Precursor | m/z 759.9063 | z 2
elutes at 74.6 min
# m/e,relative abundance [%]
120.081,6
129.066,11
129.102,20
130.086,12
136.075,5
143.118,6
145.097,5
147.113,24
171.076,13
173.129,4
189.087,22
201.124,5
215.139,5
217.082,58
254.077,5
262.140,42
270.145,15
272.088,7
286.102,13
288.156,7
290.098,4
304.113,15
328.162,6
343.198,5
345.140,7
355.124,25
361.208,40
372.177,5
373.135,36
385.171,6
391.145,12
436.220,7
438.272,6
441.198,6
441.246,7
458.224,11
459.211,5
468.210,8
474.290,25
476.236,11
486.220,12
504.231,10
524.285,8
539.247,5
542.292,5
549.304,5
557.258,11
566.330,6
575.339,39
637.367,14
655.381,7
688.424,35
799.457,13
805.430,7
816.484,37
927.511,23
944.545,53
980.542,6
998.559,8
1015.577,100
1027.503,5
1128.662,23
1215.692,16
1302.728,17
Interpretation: TDSSLAQQLTIVDK (confident)
Formula: C64H111N17O25 | Calculated monoisotopic mass: 1517.7937 Da | Protein: Protein 4.1 homolog isoform X1 (LOC113494423, A0A7E5VJS5) | Residues whose order the peaks leave open: T1-D2
Peaks accounted for: 1015.577 y9, 217.082 b2, 944.545 y8, 262.140 y2, 361.208 y3, 575.339 y5, 816.484 y7, 373.135 b4-H2O, 688.424 y6, 474.290 y4, 147.113 y1, 1128.662 y10, 927.511 y8-NH3, 189.087 a2, 129.102 y1-H2O, 1302.728 y12, 1215.692 y11, 304.113 b3, 270.145 SSL-H2O internal, 799.457 y7-NH3, 286.102 b3-H2O, 486.220 b5-H2O, 130.086 y1-NH3, 391.145 b4, 476.236 a5, 557.258 b6-H2O, 504.231 b5, 998.559 y9-NH3, 288.156 SSL internal, 272.088 DSS-H2O internal, 441.246 LAQQ internal, 328.162 AQQ internal, 343.198 y3-H2O, 215.139 LT internal, 1027.503 b10-H2O, 201.124 SL internal, 290.098 DSS internal, 173.129 SL-CO internal

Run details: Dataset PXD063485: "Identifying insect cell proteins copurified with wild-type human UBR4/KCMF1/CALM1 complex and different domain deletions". Sample organism: Trichoplusia ni. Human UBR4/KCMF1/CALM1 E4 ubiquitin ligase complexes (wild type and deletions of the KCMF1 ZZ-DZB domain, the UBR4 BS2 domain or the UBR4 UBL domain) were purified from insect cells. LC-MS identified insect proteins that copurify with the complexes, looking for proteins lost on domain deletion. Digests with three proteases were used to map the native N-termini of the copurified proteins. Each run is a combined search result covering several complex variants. Sample details: strain: High Five cells; material: purified recombinant human UBR4/KCMF1/CALM1 complex with copurified insect proteins; extract: HisTrap affinity and size-exclusion purification. Enzyme: trypsin. Fragment spectra were generated by HCD and measured on Orbitrap Exploris 480.